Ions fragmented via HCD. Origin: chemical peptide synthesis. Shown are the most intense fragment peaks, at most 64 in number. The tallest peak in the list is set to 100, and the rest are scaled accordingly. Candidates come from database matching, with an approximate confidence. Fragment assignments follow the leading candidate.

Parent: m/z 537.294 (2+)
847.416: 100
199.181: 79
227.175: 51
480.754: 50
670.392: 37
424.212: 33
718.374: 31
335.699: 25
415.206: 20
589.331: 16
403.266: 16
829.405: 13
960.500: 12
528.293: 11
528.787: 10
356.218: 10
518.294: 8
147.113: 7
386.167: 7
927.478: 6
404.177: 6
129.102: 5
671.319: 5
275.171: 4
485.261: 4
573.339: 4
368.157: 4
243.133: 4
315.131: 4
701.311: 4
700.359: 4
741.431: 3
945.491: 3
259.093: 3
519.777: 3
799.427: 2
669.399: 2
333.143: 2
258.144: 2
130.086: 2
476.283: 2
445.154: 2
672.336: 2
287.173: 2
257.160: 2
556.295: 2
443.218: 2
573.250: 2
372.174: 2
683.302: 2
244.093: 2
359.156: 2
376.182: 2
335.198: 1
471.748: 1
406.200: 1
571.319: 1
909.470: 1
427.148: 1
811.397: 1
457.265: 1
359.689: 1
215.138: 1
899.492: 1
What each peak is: y7 at 847.416, a2 at 199.181, b2 at 227.175, y8²⁺ at 480.754, y7²⁺ at 424.212, y6 at 718.374, y7-H2O²⁺ at 415.206, y5 at 589.331, y3 at 403.266, y7-H2O at 829.405, y8 at 960.500, precursor-H2O²⁺ at 528.293, precursor-NH3²⁺ at 528.787, b3 at 356.218, y4 at 518.294, y1 at 147.113, b8 at 927.478, y1-H2O at 129.102, b6 at 671.319, y2 at 275.171, b4 at 485.261, int. LE at 243.133, y6-H2O at 700.359, int. EE at 259.093, b7 at 799.427, y2-NH3 at 258.144, y1-NH3 at 130.086, int. EEAD at 445.154, y2-H2O at 257.160, b5 at 556.295, int. LEE at 372.174, y8-H2O²⁺ at 471.748, y5-H2O at 571.319, b8-H2O at 909.470, a4 at 457.265, y6²⁺ at 359.689, int. LE-CO at 215.138
What it could be:
1. LLEEADKQK | 99%
Elemental formula: C46H80N12O17 | Monoisotopic mass: 1072.5764 Da